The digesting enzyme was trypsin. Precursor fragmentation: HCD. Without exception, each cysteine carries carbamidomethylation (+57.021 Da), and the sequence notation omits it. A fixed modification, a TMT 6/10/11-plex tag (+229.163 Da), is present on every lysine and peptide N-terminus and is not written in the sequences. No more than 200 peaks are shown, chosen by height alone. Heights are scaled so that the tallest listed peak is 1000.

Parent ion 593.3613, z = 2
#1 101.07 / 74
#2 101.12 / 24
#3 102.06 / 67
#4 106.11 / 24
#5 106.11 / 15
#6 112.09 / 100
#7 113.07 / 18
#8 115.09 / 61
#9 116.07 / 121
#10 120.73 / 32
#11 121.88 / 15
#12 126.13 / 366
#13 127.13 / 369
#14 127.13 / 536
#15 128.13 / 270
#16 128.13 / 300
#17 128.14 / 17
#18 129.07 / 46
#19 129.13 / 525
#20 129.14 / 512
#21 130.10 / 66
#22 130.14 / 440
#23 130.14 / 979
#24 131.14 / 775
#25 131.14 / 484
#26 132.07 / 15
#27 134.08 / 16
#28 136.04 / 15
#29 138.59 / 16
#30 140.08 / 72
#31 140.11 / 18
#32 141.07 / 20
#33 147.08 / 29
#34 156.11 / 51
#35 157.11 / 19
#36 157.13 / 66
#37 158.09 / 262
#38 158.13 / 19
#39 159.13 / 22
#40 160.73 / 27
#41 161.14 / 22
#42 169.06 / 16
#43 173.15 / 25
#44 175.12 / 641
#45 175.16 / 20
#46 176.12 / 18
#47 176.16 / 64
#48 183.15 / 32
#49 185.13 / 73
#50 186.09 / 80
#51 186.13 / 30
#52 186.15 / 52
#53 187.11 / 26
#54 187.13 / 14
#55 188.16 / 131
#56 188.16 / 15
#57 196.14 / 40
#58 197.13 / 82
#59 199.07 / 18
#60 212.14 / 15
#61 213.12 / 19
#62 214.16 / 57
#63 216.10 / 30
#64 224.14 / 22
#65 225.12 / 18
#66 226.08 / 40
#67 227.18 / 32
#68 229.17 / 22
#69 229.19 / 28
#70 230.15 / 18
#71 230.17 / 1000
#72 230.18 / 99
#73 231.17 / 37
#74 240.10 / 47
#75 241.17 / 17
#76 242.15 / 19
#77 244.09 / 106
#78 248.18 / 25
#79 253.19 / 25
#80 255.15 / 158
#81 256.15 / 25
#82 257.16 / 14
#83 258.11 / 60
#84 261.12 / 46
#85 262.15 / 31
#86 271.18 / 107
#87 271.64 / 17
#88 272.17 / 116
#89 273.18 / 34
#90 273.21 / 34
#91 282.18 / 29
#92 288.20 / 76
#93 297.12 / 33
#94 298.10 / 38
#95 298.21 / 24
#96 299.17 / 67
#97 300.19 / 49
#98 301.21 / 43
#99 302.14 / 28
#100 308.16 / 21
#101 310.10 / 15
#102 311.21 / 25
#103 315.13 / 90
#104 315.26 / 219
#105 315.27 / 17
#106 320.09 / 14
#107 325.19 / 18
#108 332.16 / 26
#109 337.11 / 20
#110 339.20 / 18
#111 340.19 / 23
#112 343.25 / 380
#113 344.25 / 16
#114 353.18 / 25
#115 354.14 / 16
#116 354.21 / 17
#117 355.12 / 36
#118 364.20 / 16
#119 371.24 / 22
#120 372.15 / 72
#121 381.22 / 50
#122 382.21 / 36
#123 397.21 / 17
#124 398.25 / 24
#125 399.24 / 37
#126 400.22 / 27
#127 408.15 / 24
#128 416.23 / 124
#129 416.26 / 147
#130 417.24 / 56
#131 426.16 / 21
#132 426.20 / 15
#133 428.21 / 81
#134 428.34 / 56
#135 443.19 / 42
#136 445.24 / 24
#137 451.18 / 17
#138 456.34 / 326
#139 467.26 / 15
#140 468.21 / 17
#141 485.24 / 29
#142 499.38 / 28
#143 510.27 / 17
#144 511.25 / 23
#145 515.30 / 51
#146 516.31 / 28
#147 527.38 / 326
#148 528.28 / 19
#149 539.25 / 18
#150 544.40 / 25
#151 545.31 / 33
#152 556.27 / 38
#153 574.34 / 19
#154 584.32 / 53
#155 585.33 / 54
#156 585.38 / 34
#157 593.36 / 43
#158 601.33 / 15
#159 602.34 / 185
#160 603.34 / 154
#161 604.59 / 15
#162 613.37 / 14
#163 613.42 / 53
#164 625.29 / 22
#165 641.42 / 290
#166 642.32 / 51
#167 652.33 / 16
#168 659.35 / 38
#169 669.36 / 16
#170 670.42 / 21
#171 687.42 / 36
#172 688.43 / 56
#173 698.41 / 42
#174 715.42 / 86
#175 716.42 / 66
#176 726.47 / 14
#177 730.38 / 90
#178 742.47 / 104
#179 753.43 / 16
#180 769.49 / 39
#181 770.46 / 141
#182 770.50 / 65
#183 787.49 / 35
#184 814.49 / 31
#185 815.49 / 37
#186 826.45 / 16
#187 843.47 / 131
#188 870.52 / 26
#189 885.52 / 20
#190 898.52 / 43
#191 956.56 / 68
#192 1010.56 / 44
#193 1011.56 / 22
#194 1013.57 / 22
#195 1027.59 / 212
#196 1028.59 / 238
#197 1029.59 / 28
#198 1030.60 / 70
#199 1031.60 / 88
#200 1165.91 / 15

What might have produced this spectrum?
ALGLADQLR
P(correct): 0.90
Alternative assignments: ALLGADQLR, probability 0.05

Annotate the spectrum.
- immonium Q, 101.07
- immonium R-NH3, 112.09
- reporter ion, 126.13
- reporter ion, 127.13
- reporter ion, 127.13
- reporter ion, 128.13
- reporter ion, 128.13
- reporter ion, 128.14
- reporter ion, 129.13
- reporter ion, 129.14
- reporter ion, 130.14
- reporter ion, 130.14
- reporter ion, 131.14
- reporter ion, 131.14
- y1-H2O, 157.11
- y1-NH3, 158.09
- y1, 175.12
- y1 M+1, 176.12
- cleaved tag, 230.17
- cleaved tag M+1, 231.17
- y2-NH3, 271.18
- a1, 273.21
- y2, 288.20
- b1, 301.21
- y3-H2O, 398.25
- y3-NH3, 399.24
- y3, 416.26
- precursor²⁺, 593.36
- a6, 742.47
- b6, 770.46
- a7, 870.52
- y8, 885.52
- b7, 898.52